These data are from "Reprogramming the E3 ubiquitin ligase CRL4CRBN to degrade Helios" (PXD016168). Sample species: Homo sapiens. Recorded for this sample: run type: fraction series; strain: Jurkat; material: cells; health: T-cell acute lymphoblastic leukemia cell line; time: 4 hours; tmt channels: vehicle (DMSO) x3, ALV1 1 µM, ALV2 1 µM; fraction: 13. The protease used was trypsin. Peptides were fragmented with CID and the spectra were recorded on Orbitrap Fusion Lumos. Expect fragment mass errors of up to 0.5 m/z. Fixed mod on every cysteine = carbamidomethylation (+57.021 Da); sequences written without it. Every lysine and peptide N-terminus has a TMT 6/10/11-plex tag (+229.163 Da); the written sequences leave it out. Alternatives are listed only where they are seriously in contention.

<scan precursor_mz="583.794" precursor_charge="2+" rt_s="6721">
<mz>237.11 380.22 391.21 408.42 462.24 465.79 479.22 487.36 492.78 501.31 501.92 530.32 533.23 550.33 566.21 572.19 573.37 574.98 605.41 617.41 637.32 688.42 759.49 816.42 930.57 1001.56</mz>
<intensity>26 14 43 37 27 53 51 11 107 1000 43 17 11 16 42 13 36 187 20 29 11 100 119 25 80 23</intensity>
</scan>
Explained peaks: y2+ at 237.11, y4+ at 408.42, y5+ at 479.22, y6+ at 550.33, y7+ at 637.32, b2+ at 530.32, b3+ at 617.41, b4+ at 688.42, b5+ at 759.49, b6+ at 816.42, b7+ at 930.57, b8+ at 1001.56, y4-NH3+ at 391.21, y5-NH3+ at 462.24, parent-H2O++ at 574.98
Candidate peptides:
  NWSAAGNAF, very high
Modifications: only the fixed ones | Formula: C50[13C]4H76N13[15N]O15 | Calculated monoisotopic mass: 1165.5719 Da | Matched intensity: 37% | Bond coverage: 7 of 8 | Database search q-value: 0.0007 | Specificity: one end was not made by the enzyme | Order not shown by the fragments: N1-W2